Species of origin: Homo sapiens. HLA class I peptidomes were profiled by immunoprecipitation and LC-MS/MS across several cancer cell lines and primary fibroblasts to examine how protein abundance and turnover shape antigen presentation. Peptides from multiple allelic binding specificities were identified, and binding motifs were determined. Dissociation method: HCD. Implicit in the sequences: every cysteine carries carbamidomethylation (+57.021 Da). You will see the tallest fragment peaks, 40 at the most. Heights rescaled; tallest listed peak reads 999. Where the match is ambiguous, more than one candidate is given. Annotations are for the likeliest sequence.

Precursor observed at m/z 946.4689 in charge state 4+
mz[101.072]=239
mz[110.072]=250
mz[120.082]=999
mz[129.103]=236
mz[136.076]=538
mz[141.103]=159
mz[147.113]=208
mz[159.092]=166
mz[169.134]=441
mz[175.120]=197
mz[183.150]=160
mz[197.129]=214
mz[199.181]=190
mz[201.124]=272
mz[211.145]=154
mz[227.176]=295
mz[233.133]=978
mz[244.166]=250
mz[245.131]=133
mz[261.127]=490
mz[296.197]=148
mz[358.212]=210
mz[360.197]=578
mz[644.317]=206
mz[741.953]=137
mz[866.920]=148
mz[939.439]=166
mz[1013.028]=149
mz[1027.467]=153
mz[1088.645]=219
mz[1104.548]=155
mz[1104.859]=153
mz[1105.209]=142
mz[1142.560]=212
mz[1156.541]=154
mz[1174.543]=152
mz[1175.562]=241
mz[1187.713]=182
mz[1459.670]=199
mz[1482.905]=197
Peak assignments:
y1 147.113
y2 244.166
y3 358.212
y9 1027.467
y10 1174.543
y11²⁺ 644.317
y13 1459.670
y17²⁺ 939.439
b2 261.127
b3 360.197
b31³⁺ 1142.560
y1-H2O 129.103
y10-H2O 1156.541
b2-CH4SO 197.129
b3-CH4SO 296.197
a2 233.133
int FP 245.131
Imm-H 110.072
Imm-F 120.082
ID: M[Oxidation]IVLANRPGFPFLGNDFFGTLGDIFSCHAVDNPK
Certainty: very likely
Backbone bonds with an ion: 10 of 33
Protein match: von Willebrand factor A domain-containing protein 8 (VWA8, A3KMH1)
Organism: Homo sapiens
Precursor neutral mass: 3781.846 Da
Order not fixed by the main ion series: M1-I2, L4-F17, F18-L21, G22-D23, S26-D31